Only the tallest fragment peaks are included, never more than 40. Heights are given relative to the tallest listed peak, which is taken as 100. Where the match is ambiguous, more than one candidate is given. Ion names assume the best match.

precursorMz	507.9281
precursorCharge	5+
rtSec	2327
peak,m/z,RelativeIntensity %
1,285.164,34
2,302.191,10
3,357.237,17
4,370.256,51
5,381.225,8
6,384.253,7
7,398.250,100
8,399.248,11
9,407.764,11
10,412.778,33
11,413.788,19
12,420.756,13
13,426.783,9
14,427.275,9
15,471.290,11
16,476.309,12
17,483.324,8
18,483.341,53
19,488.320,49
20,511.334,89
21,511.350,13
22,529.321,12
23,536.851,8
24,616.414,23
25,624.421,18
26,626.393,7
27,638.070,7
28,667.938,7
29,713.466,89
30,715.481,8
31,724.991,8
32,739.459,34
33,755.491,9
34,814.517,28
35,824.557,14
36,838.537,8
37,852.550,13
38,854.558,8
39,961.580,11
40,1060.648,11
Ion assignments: {"285.164": "b2", "357.237": "y6++", "370.256": "a3", "381.225": "b3-NH3", "398.250": "b3", "399.248": "y7-NH3++", "407.764": "y7++", "471.290": "y4-NH3", "483.341": "a4", "488.320": "y4", "511.334": "b4", "529.321": "internal PFRK", "616.414": "y5", "624.421": "b5", "638.070": "y16+++", "713.466": "y6", "739.459": "internal PFRKPL", "814.517": "y7", "852.550": "b14-H2O++", "961.580": "y8", "1060.648": "y9"}
Peptide candidates:
  RQILLPFRKPLIVFTPKSLLR 0.99
Modifications: none
Theoretical neutral mass: 2534.5941 Da
Intensity explained: 76%
Neutral mass: 2534.604 Da
Order taken from the database: R1-Q2, P6-I12, S18-R21

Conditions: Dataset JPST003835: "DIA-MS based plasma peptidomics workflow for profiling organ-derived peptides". The sample material stems from Mus musculus. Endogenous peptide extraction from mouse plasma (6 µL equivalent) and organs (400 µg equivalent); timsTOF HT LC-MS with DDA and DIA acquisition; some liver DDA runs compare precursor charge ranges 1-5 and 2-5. The sample: material: kidney; extract: endogenous peptide extract. Enzyme field: none; sample not digested. Spectra were acquired on timsTOF HT.